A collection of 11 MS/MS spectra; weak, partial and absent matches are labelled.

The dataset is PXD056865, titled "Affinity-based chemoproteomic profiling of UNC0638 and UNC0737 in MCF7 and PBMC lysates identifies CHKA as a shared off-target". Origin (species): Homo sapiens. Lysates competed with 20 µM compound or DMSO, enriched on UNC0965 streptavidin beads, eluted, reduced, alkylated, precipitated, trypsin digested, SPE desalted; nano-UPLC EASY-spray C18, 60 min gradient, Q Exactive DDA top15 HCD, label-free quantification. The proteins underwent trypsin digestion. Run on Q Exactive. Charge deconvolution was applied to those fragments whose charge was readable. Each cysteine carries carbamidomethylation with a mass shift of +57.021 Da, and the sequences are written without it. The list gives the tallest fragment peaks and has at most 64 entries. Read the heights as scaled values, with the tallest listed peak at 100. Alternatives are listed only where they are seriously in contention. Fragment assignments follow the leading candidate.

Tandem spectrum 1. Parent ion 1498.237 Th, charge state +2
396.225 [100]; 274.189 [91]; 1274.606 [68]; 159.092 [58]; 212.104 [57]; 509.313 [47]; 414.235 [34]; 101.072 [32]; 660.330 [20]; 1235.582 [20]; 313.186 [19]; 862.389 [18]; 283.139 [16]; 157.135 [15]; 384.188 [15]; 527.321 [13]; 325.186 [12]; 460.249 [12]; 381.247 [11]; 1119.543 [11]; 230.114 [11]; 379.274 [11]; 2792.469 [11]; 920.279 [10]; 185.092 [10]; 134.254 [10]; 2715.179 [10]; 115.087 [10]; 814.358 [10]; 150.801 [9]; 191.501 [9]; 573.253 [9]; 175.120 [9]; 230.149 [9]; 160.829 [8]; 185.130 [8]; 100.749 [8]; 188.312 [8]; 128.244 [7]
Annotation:
y1 +R 175.120
y2 +V 274.189
y4 +AD 460.249
y6 +AE 660.330
y8 +SD 862.389
y12 1274.606
b2 +AL 185.130
b3 +Q 313.186
b4 +T 414.235
b5 +I 527.321
b4-H2O 396.225
b5-H2O 509.313
a2 157.135
internal-QT-H2O 212.104
internal-QT 230.114
internal-PQG 283.139
internal-PQGT 384.188
immonium Q 101.072
Candidate: ALQTIPQGTFICEYVGELISDAEADVR (prob. 90%)
Modified residues: only the fixed ones
Source protein: Histone-lysine N-methyltransferase EHMT2 (EHMT2, Q96KQ7)
Location: 1054-1080

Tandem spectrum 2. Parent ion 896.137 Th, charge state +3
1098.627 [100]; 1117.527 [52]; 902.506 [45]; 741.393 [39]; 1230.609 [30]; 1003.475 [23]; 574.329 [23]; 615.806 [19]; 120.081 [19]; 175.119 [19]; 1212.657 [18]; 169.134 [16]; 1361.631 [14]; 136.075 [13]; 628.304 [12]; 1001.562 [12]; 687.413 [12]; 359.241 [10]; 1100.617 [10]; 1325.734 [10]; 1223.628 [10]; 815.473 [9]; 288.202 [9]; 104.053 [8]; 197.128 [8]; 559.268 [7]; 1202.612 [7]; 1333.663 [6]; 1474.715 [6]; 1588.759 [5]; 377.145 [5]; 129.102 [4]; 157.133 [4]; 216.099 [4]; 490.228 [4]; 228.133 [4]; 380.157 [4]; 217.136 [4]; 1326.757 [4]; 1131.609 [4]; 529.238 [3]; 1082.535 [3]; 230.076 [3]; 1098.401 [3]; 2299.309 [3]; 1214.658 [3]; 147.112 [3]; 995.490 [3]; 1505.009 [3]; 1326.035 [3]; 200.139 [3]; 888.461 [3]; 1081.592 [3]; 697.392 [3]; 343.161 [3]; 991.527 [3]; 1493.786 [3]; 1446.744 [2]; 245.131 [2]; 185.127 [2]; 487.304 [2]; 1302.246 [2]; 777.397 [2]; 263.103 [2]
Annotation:
y1 +R 175.119
y2 +I 288.202
y3 +A 359.241
y4 +Q 487.304
y5 +S 574.329
y6 +L 687.413
y7 +Q 815.473
y8 +S 902.506
y9 +V 1001.562
y10 +P 1098.627
y11 +N 1212.657
y12 +L 1325.734
b4 529.238
b5 +V 628.304
b6 +I 741.393
b7 +F 888.461
b8 +D 1003.475
b9 +N 1117.527
b9(2+) 559.268
b10 +L 1230.609
b10(2+) 615.806
b11 +M 1361.631
b12 +L 1474.715
b13 +N 1588.759
y10-NH3 1081.592
a10 1202.612
a11 1333.663
a12 1446.744
internal-AI-CO 157.133
internal-PV-CO 169.134
internal-AI 185.127
internal-PV 197.128
internal-NL-CO 200.139
internal-SQ 216.099
internal-LM-CO 217.136
internal-NL 228.133
internal-DN 230.076
internal-LM 245.131
internal-FD 263.103
internal-DNL 343.161
internal-FDN 377.145
internal-IFDN 490.228
immonium M 104.053
immonium F 120.081
Candidate: NREEVIFDNLMLNPVSQLSQAIR (prob. 99%)
Modified residues: none
Source protein: Centrosomal protein of 170 kDa protein B (CEP170B, Q9Y4F5)
Location: 1426-1448

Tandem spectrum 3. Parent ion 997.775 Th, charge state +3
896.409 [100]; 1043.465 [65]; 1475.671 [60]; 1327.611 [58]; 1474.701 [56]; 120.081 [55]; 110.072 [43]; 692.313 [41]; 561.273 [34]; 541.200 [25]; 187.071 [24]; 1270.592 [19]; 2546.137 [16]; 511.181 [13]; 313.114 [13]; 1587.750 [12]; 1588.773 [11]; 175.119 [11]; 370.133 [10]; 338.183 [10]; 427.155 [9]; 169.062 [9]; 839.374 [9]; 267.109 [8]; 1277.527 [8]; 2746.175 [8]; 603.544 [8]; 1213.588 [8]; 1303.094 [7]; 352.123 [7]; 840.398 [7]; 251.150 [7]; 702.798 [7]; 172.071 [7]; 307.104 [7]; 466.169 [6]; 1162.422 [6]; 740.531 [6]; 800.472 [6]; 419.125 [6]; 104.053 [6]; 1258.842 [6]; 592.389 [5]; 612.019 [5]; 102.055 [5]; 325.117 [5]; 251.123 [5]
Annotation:
y1 +R 175.119
y5 561.273
y6 +M 692.313
y7 +F 839.374
y8 +G 896.409
y9 +F 1043.465
y11 +GL 1213.588
y12 +G 1270.592
y13 +G 1327.611
y14 +F 1474.701
y15 +I 1587.750
b2 +EG 187.071
b2-H2O 169.062
b4-H2O 313.114
b5-H2O 370.133
b6-H2O 427.155
b8-H2O 541.200
a1 102.055
internal-GN 172.071
internal-HI 251.150
internal-SHI 338.183
internal-GMDD 419.125
immonium M 104.053
immonium H 110.072
immonium F 120.081
Candidate: EGSGGGGGMDDIFSHIFGGGLFGFMGNQSR (prob. 90%)
Modified residues: none
Source protein: DnaJ homolog subfamily A member 2 (DNAJA2, O60884)
Location: 76-105

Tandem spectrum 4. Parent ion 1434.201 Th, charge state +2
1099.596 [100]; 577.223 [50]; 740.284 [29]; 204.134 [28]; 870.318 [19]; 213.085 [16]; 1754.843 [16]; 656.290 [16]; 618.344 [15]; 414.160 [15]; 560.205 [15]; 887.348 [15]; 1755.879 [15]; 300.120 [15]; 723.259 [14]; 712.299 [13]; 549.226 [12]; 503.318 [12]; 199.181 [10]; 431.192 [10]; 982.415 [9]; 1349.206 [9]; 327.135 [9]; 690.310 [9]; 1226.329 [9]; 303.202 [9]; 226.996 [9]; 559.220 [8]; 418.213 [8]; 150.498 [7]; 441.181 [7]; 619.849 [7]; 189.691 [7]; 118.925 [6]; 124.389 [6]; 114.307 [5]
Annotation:
y2 +GK 204.134
y3 +V 303.202
y5 +SL 503.318
y6 +D 618.344
y11 1099.596
a2 199.181
internal-PDS 300.120
internal-PDSN 414.160
internal-PDSNY 577.223
internal-PTAEQE 656.290
internal-PDSNYY 740.284
Candidate: IIPDSNYYFPTAEQEPGEVVDSLVGK (prob. 60%)

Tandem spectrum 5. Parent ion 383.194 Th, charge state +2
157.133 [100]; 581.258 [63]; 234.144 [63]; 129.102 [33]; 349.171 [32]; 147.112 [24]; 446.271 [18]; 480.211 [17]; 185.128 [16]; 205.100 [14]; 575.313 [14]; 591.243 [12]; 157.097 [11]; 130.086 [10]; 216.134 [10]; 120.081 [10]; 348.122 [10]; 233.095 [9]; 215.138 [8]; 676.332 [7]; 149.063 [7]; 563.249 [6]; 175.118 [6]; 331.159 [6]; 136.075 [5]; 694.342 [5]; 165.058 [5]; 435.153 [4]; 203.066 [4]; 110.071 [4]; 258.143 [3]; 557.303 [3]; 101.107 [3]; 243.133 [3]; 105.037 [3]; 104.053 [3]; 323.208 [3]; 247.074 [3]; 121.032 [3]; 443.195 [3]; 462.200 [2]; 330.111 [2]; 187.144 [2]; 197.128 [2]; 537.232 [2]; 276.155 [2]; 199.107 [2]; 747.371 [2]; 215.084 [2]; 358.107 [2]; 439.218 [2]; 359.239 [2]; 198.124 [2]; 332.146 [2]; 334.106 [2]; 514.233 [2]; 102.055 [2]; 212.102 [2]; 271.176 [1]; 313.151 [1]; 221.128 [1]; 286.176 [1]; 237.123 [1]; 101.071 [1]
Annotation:
y1 +K 147.112
y2 +S 234.144
y3 +D 349.171
y4 +M 480.211
y5 +T 581.258
y6 +L 694.342
b2 +AL 185.128
b3 +T 286.176
y1-H2O 129.102
y1-NH3 130.086
y2-H2O 216.134
y3-H2O 331.159
y3-NH3 332.146
y4-H2O 462.200
y5-H2O 563.249
y6-H2O 676.332
b5-H2O 514.233
a2 157.133
internal-LT-CO 187.144
internal-LT-H2O 197.128
internal-DS 203.066
internal-TM-CO 205.100
internal-TM-H2O 215.084
internal-LT 215.138
internal-TM 233.095
internal-MD 247.074
internal-TMD-H2O 330.111
internal-MDS 334.106
internal-TMD 348.122
internal-TMDS 435.153
immonium K 101.107
immonium M 104.053
Candidate: ALTMDSK (prob. 99%)
Modified residues: none
Source protein: Neurotrophic factor BDNF precursor form (BDNF, P23560)
Location: 217-223

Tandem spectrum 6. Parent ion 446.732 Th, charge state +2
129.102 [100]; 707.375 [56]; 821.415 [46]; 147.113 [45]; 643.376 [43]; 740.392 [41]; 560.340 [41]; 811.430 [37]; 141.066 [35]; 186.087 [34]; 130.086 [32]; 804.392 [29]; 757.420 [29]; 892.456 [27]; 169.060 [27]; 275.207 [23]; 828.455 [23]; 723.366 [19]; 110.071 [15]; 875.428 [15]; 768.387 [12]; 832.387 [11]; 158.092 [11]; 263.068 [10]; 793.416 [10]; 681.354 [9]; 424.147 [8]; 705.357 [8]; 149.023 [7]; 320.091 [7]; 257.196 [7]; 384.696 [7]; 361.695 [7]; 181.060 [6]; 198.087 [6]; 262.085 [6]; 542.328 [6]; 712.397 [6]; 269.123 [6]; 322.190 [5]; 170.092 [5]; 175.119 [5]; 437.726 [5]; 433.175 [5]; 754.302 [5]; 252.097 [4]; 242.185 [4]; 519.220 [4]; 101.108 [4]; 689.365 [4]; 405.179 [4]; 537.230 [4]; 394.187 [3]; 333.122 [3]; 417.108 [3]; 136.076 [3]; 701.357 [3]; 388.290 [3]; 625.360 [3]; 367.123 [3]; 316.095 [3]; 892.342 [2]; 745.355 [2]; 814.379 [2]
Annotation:
y1 +K 147.113
y2 +K 275.207
y3 +L 388.290
y5 +DG 560.340
y6 +M(ox) 707.375
y7 +N 821.415
b2 +AN 186.087
b3 +M(ox) 333.122
y1-H2O 129.102
y1-NH3 130.086
y2-H2O 257.196
y5-H2O 542.328
y6-CH4SO 643.376
y6-H2O 689.365
y7-CH4SO 757.420
y7-NH3 804.392
b2-NH3 169.060
b3-CH4SO 269.123
b3-NH3 316.095
a2 158.092
prec-H2O(2+) 437.726
prec 892.456
internal-M(ox)DG 320.091
internal-M(ox)DGL 433.175
immonium K 101.108
Candidate: ANM(ox)DGLKK (prob. 99%)
Modified residues: oxidation on M3
Source protein: Signal recognition particle 14 kDa protein (SRP14, P37108)
Location: 89-96

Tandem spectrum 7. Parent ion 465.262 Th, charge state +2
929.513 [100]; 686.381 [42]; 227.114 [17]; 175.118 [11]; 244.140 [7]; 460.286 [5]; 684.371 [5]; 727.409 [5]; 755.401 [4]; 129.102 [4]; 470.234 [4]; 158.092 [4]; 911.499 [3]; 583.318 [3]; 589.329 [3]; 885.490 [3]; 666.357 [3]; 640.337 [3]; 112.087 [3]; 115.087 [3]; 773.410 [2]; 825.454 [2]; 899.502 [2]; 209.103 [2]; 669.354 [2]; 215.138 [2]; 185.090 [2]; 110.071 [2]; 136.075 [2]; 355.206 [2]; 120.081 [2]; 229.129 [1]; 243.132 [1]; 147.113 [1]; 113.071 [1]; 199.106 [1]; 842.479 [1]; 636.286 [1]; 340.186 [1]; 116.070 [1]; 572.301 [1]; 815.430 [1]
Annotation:
y1 +R 175.118
y4 +LTA 460.286
y5 +E 589.329
y6 +P 686.381
y7 +R 842.479
b2 +SR 244.140
b4 +PE 470.234
b5 +L 583.318
b6 +T 684.371
b7 +A 755.401
y1-NH3 158.092
y2-NH3 229.129
y5-NH3 572.301
y6-NH3 669.354
y7-NH3 825.454
b2-NH3 227.114
b6-H2O 666.357
a7 727.409
prec 929.513
internal-LT 215.138
internal-EL 243.132
internal-PEL 340.186
immonium R-NH3 112.087
Candidate: SRPELTAR (prob. 99%)
Modified residues: none
Source protein: Capping protein, Arp2/3 and myosin-I linker protein 2 (CARMIL2, Q6F5E8)
Location: 683-690

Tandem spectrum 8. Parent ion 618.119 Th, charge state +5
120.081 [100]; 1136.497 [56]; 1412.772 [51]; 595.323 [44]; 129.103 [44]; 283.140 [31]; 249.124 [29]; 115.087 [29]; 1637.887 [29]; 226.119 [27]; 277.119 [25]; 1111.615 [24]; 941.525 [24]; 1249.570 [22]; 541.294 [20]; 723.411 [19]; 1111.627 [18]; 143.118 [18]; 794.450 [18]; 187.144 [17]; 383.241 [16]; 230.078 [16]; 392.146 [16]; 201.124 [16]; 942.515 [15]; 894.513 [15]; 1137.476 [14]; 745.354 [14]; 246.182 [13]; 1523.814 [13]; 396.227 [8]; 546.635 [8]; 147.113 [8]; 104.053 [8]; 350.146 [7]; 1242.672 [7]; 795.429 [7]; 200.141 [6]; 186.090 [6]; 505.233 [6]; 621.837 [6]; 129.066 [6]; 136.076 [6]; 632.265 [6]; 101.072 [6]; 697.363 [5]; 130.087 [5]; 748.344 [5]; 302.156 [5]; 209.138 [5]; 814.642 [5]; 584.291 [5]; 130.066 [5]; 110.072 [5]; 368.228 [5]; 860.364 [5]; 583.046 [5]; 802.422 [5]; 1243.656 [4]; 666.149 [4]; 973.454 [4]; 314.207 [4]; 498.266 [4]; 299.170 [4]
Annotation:
y1 +K 147.113
y2 +V 246.182
y3 +H 383.241
y4 +D 498.266
y5 +P 595.323
y6 +K 723.411
y7 +A 794.450
y8 +F 941.525
y10 +GI 1111.627
y11 +M 1242.672
y11(2+) 621.837
y13 +GI 1412.772
y15 +PQ 1637.887
y15(3+) 546.635
b2 +FE 277.119
b3 +D 392.146
b4 +I 505.233
b6 +KD 748.344
b9 +WSD 1136.497
b10 +L 1249.570
y1-H2O 129.103
y1-NH3 130.087
y14-NH3 1523.814
a2 249.124
internal-QG 186.090
internal-AK 200.141
internal-VT 201.124
internal-PQ 226.119
internal-PQG 283.140
internal-QGI 299.170
internal-GIM 302.156
internal-LVT 314.207
internal-PDH 350.146
internal-PQGI 396.227
internal-PQGIMG 584.291
immonium Q 101.072
immonium M 104.053
immonium H 110.072
immonium F 120.081
Candidate: FEDIKDWSDLVTPQGIMGIFAKPDHVK (prob. 99%)
Modified residues: none
Source protein: rRNA methyltransferase 3, mitochondrial (MRM3, Q9HC36)
Location: 170-196

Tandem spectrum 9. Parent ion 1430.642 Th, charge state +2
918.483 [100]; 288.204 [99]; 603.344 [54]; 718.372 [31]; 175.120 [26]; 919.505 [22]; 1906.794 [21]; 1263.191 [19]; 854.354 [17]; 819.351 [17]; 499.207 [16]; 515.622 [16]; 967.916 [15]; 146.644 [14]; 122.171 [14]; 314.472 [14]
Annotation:
y1 +R 175.120
y2 +L 288.204
y5 +SLD 603.344
y6 +D 718.372
y8 +SL 918.483
b9 819.351
Candidate: SSAGSAEQTAPGDSTGYM(ox)EVSLDSLDLR (prob. 60%)

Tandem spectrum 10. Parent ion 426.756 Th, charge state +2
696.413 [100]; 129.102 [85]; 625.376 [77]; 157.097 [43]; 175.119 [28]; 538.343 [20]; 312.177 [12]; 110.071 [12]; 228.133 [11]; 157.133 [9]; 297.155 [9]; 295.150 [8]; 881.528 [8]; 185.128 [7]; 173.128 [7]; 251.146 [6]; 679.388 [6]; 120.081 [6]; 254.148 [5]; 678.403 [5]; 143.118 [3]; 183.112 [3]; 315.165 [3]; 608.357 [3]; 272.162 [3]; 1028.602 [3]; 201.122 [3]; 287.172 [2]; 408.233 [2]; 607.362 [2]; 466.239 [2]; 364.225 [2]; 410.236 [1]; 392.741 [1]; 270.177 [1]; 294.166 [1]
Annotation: none made
Candidate: no peptide assigned

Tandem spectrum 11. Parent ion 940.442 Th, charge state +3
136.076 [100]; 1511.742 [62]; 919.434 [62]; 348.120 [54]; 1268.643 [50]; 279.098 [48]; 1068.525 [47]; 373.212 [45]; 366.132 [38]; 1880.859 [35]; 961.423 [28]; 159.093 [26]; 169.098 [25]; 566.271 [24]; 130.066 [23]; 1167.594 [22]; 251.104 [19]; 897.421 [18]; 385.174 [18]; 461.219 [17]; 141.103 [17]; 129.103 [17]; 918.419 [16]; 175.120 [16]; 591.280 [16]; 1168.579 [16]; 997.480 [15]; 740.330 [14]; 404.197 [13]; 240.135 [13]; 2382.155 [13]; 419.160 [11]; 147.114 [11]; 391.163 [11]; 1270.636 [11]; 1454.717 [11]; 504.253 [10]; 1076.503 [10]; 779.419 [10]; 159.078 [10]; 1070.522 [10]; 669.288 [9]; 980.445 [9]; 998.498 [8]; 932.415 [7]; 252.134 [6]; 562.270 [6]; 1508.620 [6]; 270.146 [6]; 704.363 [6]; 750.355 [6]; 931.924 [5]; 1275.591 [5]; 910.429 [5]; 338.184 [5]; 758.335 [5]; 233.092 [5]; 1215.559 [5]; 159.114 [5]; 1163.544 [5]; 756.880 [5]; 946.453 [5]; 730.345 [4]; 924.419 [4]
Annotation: none made
Candidate: unknown